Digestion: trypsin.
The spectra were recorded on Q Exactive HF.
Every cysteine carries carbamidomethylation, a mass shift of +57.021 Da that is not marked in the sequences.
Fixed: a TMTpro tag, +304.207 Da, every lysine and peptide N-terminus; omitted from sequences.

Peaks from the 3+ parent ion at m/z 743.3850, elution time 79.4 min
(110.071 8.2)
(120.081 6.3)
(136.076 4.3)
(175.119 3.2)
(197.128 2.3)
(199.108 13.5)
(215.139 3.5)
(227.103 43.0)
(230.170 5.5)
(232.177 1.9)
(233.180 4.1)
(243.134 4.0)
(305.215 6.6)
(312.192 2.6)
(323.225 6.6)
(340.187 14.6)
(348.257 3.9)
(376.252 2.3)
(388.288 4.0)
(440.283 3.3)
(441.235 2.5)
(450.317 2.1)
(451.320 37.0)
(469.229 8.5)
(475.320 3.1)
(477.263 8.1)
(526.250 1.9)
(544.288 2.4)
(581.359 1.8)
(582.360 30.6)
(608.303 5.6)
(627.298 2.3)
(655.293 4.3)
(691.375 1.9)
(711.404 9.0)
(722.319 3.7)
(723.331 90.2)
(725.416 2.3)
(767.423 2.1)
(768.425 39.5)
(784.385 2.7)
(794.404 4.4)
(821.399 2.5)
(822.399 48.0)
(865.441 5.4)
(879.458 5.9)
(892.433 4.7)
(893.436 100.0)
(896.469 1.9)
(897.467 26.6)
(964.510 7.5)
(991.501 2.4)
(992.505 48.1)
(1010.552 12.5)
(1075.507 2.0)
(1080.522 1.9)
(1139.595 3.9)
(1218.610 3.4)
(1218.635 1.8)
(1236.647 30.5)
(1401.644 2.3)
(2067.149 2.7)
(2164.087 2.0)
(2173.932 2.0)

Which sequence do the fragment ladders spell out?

The precursor ion at m/z 743.3850 carries charge 3+, so its neutral mass is 2227.133 Da.

y ladder as read from the C-terminus, with water plus a proton (19.018) as the base:
y1 451.320: +432.302 = K(+304.21)
y2 582.360: +131.040 = M
y3 711.404: +129.044 = E
y4 768.425: +57.021 = G
y5 897.467: +129.042 = E
y6 1010.552: +113.085 = L/I
y7 1139.595: +129.043 = E
y8 1236.647: +97.052 = P
What is left from the last y ion to MH+: 991.49 = a gap of unknown composition

b-ion ladder, read starting at the N-terminus, from a single proton (1.007):
b2 477.263: +476.256 = possibly D + G, after taking off the terminal +304.21 (order not shown)
b3 608.303: +131.040 = M
b4 723.331: +115.028 = D
b5 822.399: +99.068 = V
b6 893.436: +71.037 = A
b7 992.505: +99.069 = V
b9 1218.610: +226.105 = possibly E + P (order not shown)

Result: <gap 476.256>MDVAVPELEGEMK, incomplete where a mass is shown. Mass does not tell L from I, so L stands for either.

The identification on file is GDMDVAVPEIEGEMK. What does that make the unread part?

Gap 476.256 -> (+304.21)-GD (476.256)
Whole peptide: calculated 2227.136 Da, measured 2227.133.

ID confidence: 99%
Annotated peaks: 197.128 -> internal VP, 199.108 -> internal PE-28, 215.139 -> internal EI-28, 227.103 -> internal PE, 243.134 -> internal EI, 305.215 -> whole tag, 340.187 -> internal PEI, 451.320 -> y1, 469.229 -> internal PEIE, 477.263 -> b2, 526.250 -> internal PEIEG, 582.360 -> y2, 608.303 -> b3, 655.293 -> internal PEIEGE, 711.404 -> y3, 723.331 -> b4, 768.425 -> y4, 794.404 -> a5, 822.399 -> b5, 865.441 -> a6, 879.458 -> y5-18, 893.436 -> b6, 897.467 -> y5, 964.510 -> a7, 992.505 -> b7, 1010.552 -> y6, 1139.595 -> y7, 1218.610 -> b9, 1218.635 -> y8-18, 1236.647 -> y8